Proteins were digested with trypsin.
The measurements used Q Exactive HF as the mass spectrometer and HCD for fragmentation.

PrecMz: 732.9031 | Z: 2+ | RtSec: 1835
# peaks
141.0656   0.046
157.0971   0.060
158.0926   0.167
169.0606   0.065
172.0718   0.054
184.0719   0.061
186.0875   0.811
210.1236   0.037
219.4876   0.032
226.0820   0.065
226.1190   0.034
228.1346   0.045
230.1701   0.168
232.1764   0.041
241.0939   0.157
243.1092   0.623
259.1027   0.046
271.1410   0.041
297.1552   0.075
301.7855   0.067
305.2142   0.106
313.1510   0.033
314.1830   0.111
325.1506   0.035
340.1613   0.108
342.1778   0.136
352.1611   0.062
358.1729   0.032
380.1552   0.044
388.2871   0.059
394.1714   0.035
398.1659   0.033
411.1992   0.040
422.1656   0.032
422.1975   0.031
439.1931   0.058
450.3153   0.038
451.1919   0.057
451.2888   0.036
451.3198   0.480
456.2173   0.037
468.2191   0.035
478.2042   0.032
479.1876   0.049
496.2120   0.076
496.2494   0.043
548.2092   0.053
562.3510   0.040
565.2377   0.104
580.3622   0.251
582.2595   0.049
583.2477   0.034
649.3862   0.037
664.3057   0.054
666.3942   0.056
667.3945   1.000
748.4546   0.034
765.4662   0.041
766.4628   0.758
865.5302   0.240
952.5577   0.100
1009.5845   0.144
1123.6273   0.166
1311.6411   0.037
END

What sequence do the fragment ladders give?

With m/z 732.9031 and charge 2+, the precursor has a neutral mass of 1463.792 Da.

We read the y series from the C-terminus, starting from water plus a proton (19.018):
y1 451.3198: +432.3020 = K(+304.21)
y2 580.3622: +129.0424 = E
y3 667.3945: +87.0323 = S
y4 766.4628: +99.0683 = V
y5 865.5302: +99.0674 = V
y6 952.5577: +87.0275 = S
y7 1009.5845: +57.0268 = G
y8 1123.6273: +114.0428 = N
Final y -> MH+: 341.17 = an unread stretch

b series (read from the N-terminus; start 1.007, a proton):
b2 186.0875: +185.0802 = a gap that fits A + N, or G + Q (order open)
b3 243.1092: +57.0217 = G
b4 342.1778: +99.0686 = V
b5 456.2173: +114.0395 = N

These singly charged ions give only part of the sequence: [gap 185.0802]GVNGSVVSEK[TMTpro].

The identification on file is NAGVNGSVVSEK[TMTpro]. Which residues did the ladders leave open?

NA accounts for the 185.0802 gap (calc. 185.080).
Whole peptide: calculated 1463.790 Da, measured 1463.792.

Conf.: almost certain
What each peak is:
GV internal 157.0971
a2 158.0926
b2-17 169.0606
NG internal 172.0718
b2 186.0875
b3-17 226.0820
AGV internal 228.1346
NGS-18 internal 241.0939
b3 243.1092
NGS internal 259.1027
GVN internal 271.1410
intact tag 305.2142
a4 314.1830
b4-17 325.1506
b4 342.1778
VNGS internal 358.1729
b5-17 439.1931
y1 451.3198
b5 456.2173
b6-17 496.2120
y2-18 562.3510
y2 580.3622
b7-18 582.2595
b7-17 583.2477
y3-18 649.3862
y3 667.3945
y4-18 748.4546
y4 766.4628
y5 865.5302
y6 952.5577
y7 1009.5845
y8 1123.6273